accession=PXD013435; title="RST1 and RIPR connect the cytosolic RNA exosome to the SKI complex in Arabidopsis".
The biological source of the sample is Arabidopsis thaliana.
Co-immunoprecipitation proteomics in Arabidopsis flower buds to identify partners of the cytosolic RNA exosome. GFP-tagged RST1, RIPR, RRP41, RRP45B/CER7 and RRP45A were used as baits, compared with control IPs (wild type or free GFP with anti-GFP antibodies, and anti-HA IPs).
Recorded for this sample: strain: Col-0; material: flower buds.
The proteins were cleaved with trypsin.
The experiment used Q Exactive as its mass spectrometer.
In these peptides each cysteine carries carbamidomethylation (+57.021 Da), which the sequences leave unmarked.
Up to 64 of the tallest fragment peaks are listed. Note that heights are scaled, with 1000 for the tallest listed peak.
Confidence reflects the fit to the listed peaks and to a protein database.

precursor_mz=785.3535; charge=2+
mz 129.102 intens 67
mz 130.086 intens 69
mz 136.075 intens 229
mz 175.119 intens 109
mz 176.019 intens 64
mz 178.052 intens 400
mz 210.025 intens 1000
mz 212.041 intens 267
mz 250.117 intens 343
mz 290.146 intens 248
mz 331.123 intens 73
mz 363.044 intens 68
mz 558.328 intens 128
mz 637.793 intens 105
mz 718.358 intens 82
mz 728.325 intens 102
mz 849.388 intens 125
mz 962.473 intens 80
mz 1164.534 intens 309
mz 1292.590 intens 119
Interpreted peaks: 175.119 (y1) | 290.146 (y2) | 849.388 (y7) | 962.473 (y8) | 1164.534 (y10) | 1292.590 (y11) | 728.325 (y12^2+) | 637.793 (y11-H2O^2+) | 250.117 (a2) | 331.123 (internal QSD) | 136.075 (imm(Y))
Match: NYQSDIMNAKDDR
P(correct): 99%
Other candidates: n/a
Mods: none | Chemical formula: C63H100N20O25S | Calculated monoisotopic mass: 1568.6889 Da | Matched intensity: 46% | Bond coverage: 7 of 12 | Residues whose order the peaks leave open: S4-D5, M7-D11